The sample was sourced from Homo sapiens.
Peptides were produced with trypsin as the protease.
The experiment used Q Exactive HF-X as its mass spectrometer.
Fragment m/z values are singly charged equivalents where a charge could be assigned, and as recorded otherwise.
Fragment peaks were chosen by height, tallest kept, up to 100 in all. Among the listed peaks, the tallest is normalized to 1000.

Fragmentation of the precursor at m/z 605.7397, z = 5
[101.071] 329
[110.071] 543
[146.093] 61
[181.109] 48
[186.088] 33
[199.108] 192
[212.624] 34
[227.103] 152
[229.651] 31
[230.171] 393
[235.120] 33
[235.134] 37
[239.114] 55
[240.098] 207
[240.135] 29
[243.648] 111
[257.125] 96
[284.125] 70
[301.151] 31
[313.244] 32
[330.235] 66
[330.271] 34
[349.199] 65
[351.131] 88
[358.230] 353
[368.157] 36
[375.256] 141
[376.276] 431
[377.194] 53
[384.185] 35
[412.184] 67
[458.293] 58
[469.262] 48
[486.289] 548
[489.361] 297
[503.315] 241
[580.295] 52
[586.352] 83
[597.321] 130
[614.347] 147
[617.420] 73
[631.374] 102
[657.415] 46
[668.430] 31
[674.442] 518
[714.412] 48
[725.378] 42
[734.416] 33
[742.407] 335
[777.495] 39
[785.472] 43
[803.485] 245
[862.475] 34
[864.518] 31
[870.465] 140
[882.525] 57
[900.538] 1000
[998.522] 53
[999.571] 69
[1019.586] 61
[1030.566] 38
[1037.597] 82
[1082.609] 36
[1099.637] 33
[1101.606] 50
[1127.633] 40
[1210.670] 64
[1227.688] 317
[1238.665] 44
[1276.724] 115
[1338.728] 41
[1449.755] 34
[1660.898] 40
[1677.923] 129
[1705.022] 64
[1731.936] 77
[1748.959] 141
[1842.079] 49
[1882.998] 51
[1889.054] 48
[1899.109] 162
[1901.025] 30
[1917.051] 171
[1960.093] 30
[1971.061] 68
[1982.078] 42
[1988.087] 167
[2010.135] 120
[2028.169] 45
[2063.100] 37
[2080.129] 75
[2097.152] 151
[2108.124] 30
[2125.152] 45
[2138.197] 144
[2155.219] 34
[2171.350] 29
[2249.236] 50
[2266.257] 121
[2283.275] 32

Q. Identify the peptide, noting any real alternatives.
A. [+229.1629]-QQQQQQQGHK[+229.1629]APAAHPEGQLK[+229.1629], 0.99

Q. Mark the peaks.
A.
Q immonium 101.071
H immonium 110.071
int. QG 186.088
int. PE-CO 199.108
int. PE 227.103
cleaved tag 230.171
int. HP 235.120
int. APA 240.135
int. QQ 257.125
int. PEG 284.125
a(1) 330.235
b(1) 358.230
y(1) 376.276
int. PAAH 377.194
int. PEGQ 412.184
a(2) 458.293
b(2)-NH3 469.262
b(2) 486.289
y(2) 489.361
a(3) 586.352
b(3)-NH3 597.321
b(3) 614.347
y(3) 617.420
y(4)-NH3 657.415
y(4) 674.442
a(4) 714.412
b(4)-NH3 725.378
b(4) 742.407
y(5)-H2O 785.472
y(5) 803.485
b(5) 870.465
y(6)-H2O 882.525
y(6) 900.538
b(6) 998.522
y(7)-H2O 1019.586
y(7) 1037.597
y(10) 1276.724
b(10)-NH3 1660.898
b(10) 1677.923
y(12) 1705.022
b(11)-NH3 1731.936
b(11) 1748.959
y(13) 1842.079
a(13) 1889.054
y(14) 1899.109
b(13) 1917.051
a(14) 1960.093
b(14)-NH3 1971.061
b(14) 1988.087
y(15)-NH3 2010.135
a(15) 2097.152
b(15)-NH3 2108.124
b(15) 2125.152
y(16)-NH3 2138.197
y(16) 2155.219
y(17)-NH3 2266.257
y(17) 2283.275

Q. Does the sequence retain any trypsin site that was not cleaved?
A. missed=1; after K10.

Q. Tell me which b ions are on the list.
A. b1, b2, b3, b4, b5, b6, b10, b11, b13, b14 and b15.

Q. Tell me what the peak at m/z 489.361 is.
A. The peak at m/z 489.361 is y(2): the last 2 residues (LK), charge 1+.